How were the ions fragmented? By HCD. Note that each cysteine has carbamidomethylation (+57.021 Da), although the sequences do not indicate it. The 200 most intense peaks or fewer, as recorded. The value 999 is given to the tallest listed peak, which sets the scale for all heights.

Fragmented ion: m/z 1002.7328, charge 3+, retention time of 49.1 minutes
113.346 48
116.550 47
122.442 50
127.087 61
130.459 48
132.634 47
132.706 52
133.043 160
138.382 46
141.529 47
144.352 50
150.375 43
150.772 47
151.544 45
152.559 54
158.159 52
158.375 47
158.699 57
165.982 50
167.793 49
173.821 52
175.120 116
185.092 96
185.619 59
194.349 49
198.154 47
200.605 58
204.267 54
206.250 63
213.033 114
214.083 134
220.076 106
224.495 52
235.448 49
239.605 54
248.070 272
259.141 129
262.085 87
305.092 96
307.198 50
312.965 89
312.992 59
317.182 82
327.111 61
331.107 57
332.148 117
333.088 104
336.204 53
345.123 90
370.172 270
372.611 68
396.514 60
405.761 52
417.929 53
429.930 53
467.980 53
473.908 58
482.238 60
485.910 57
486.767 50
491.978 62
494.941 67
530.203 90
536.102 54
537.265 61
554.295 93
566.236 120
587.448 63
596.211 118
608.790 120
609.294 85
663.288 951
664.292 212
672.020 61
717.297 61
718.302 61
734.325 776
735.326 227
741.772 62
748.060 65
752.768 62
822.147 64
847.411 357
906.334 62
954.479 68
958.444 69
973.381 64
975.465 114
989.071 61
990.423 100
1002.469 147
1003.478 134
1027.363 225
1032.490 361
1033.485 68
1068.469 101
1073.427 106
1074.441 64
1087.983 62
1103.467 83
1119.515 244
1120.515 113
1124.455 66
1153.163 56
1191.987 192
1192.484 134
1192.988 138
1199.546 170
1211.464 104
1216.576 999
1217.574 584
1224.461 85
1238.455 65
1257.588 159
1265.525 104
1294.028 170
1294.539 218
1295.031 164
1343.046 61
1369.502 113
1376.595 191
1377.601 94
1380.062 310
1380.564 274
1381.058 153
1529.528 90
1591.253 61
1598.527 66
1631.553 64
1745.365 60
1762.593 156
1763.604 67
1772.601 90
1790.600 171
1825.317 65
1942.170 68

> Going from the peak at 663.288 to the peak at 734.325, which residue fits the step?
Measured gap 71.037 versus residue mass 71.037: a match to alanine (A).

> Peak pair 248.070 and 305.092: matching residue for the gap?
Delta = 57.022; match: glycine (G) (residue mass 57.021).

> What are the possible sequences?
SCGDGFCSRPNMCTCPSGQIAPSCGSR - confident, 99%

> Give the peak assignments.
133.04 imm. C(cam), 175.12 y1, 185.09 internal PS, 220.08 a2, 248.07 b2, 262.09 internal CT, 305.09 b3, 327.11 internal CPS-H2O, 332.15 y6++, 333.09 internal CGD, 345.12 internal CPS, 370.17 internal PSGQ, 554.30 internal PSGQIA, 566.24 y5, 608.79 y12++, 609.29 y12++ 13C, 663.29 y6, 664.29 y6 13C, 717.30 y7-NH3, 734.33 y7, 735.33 y7 13C, 847.41 y8, 958.44 y9-NH3, 975.47 y9, 990.42 y18++, 1027.36 b9, 1032.49 y10, 1033.49 y10 13C, 1068.47 y19++, 1103.47 y20-NH3++, 1119.52 y11, 1120.52 y11 13C, 1191.99 y21++, 1192.48 y21++ 13C, 1192.99 y21++ 13C2, 1199.55 y12-NH3, 1216.58 y12, 1217.57 y12 13C, 1238.46 b11, 1265.53 y22++, 1294.03 y23++, 1294.54 y23++ 13C, 1295.03 y23++ 13C2, 1343.05 y24-NH3++, 1369.50 b12, 1376.60 y13, 1377.60 y13 13C, 1380.06 y25++, 1380.56 y25++ 13C, 1381.06 y25++ 13C2, 1529.53 b13, 1772.60 b15-H2O, 1790.60 b15

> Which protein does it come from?
Fibrillin-1 (FBN1, P35555), residues 88 to 114.

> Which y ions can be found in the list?
y1, y5, y6, y7, y8, y9, y10, y11, y12, y13, y18, y19, y21, y22, y23 and y25.

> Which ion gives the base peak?
The ion observed at m/z 1216.576 is y12. It represents the last 12 residues (PSGQIAPSCGSR), charge 1+.

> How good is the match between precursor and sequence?
Computed m/z 1002.7328, giving 0.0 ppm error.